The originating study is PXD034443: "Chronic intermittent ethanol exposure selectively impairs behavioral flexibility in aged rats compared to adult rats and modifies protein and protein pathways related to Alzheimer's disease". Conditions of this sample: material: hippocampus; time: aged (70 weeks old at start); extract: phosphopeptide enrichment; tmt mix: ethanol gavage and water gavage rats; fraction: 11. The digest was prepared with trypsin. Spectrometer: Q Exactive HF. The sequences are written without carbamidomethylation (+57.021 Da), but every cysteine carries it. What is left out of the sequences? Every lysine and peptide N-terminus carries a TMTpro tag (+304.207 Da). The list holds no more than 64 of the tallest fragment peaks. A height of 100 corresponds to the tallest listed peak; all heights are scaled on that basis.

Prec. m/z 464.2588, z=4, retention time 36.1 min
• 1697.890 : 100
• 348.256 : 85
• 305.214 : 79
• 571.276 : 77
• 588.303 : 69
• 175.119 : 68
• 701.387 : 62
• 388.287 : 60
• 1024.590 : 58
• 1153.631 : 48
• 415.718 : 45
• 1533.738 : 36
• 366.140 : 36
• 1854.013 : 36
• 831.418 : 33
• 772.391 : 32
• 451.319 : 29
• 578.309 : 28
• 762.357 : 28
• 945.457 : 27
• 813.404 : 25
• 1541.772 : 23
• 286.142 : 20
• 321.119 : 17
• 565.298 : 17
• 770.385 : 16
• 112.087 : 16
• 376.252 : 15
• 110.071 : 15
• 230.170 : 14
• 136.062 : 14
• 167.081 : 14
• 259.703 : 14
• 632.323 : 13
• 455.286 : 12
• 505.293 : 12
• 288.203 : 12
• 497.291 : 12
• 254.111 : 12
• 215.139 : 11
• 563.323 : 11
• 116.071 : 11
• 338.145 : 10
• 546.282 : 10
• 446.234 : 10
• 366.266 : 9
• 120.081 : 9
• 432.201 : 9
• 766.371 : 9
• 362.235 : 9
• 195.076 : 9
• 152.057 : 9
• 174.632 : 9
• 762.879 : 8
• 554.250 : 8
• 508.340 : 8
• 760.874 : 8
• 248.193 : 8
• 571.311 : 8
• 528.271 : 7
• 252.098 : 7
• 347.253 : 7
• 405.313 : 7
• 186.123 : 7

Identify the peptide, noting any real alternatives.
GKDDEIPCRR
Match confidence: confident

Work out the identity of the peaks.
112.087 imm(R-NH3) | 175.119 y1 | 286.142 y4-NH3²⁺ | 305.214 cleaved tag | 362.235 b1 | 415.718 y6²⁺ | 455.286 b3²⁺ | 571.276 y4-NH3 | 588.303 y4 | 701.387 y5 | 813.404 y6-NH3 | 945.457 y7 | 1024.590 b4 | 1153.631 b5 | 1854.013 precursor

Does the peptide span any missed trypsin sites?
2, namely after K2 and R9.

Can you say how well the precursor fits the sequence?
m/z calculated: 464.2591. Resulting error: -0.7 ppm.

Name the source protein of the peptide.
Disks large-associated protein 1 (Dlgap1, P97836), residues 338 to 347.